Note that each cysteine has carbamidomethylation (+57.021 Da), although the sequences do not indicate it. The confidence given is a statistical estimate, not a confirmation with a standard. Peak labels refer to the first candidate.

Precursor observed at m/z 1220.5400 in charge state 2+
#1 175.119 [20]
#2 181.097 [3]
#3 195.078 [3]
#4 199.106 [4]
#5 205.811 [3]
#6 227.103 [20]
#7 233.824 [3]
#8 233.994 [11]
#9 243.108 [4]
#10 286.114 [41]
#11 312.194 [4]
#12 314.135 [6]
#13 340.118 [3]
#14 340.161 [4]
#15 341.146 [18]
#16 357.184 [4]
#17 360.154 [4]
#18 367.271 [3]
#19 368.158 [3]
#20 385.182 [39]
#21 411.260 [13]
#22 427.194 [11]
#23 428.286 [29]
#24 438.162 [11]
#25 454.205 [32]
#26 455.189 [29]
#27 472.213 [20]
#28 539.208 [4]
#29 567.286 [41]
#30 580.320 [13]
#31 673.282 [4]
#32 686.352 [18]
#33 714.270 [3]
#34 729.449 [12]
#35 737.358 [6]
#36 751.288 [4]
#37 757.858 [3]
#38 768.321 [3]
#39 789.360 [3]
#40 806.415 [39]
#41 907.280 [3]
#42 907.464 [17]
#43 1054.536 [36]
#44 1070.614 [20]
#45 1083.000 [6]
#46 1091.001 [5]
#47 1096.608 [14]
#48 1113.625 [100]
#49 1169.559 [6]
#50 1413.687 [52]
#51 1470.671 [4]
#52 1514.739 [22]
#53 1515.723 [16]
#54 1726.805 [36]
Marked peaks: 175.119 = y1 +R | 580.320 = y4 +NYK | 806.415 = y6 +PE | 907.464 = y7 +T | 1054.536 = y8 +F | 1169.559 = y9 +D | 1413.687 = y11 +PF | 1514.739 = y12 +T | 1726.805 = y14 +PD | 1091.001 = y18++ | 714.270 = b6 | 314.135 = internal-PDT | 341.146 = internal-PEN | 360.154 = internal-PFD | 455.189 = internal-PENN | 673.282 = internal-PDTPFD
Potential peptides:
  [Carbamyl]-DTPENNPDTPFDFTPENYKR (confidence 0.99)
Mods: carbamylation on the N-terminus
Calculated mass: 2439.0615 Da
Matched intensity: 37%
Backbone bonds with an ion: 10 of 19
Source protein: NADH dehydrogenase [ubiquinone] flavoprotein 2, mitochondrial (NDUFV2, P19404)
Location: 43-62
Species: Homo sapiens
Precursor neutral mass: 2439.065 Da
Residues whose order the peaks leave open: D1-T2, P3-N6, P7-D8, P10-F11, P15-E16, N17-K19

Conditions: Origin (species): Homo sapiens. Recorded for this sample: material: lung tissue; clinical group: lung squamous cell carcinoma tumor; method: label-free LC-MS/MS, Q Exactive, basic reversed-phase fractionation; fraction: bRPLC fraction 08. Proteins were proteolysed with trypsin. Precursor fragmentation: HCD.